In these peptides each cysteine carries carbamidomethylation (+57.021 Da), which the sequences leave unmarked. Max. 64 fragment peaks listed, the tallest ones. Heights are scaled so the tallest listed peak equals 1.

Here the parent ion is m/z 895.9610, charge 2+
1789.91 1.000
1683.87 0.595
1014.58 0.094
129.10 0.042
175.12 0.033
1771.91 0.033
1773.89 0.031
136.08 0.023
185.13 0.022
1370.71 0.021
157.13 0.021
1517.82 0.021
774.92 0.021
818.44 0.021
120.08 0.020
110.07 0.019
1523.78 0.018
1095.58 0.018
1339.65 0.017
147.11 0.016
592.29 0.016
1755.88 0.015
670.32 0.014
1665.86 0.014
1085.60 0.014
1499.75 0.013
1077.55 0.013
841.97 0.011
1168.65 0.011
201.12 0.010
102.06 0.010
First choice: no confident match
Neutral mass: 1789.907 Da

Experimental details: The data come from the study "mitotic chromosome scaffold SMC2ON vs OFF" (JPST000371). Taxon: Gallus gallus. Sample conditions: material: mitotic chromosome scaffold; silac mix: SMC2 on versus SMC2 off. The peptides result from digestion with trypsin. Acquired on LTQ Orbitrap Velos.